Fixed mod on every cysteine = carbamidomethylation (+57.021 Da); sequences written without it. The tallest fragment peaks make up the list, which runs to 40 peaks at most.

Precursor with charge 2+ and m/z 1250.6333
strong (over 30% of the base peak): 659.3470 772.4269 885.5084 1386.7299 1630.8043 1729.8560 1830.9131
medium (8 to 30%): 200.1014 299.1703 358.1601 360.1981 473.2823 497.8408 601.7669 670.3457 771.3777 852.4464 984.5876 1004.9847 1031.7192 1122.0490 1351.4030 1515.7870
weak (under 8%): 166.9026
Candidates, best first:
1. AQVEELTVDEECLVLLGEIGQR | confident
PTMs: only the fixed ones; Chemical formula: C106H178N28O39S; Share of listed intensity explained: 90%; Bond coverage: 13 of 21; Measured neutral mass: 2499.252 Da; Residues whose order the peaks leave open: A1-Q2, E4-L6, E11-L13, G17-E18, G20-R22
Fragment annotation:
y14 1630.8043
y6 659.3470
y16 1830.9131
y8 885.5084
y15 1729.8560
y7 772.4269
y12 1386.7299
y13 1515.7870
y4 473.2823
y9 984.5876
y3 360.1981
b8-H2O 852.4464
b7 771.3777
b2 200.1014
b6 670.3457
b3 299.1703
int VEE 358.1601

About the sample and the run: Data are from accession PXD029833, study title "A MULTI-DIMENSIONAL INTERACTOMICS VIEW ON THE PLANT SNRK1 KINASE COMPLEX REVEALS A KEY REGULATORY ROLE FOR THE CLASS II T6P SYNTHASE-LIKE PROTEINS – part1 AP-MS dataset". Sampled organism(s): Arabidopsis thaliana. Enzyme: trypsin.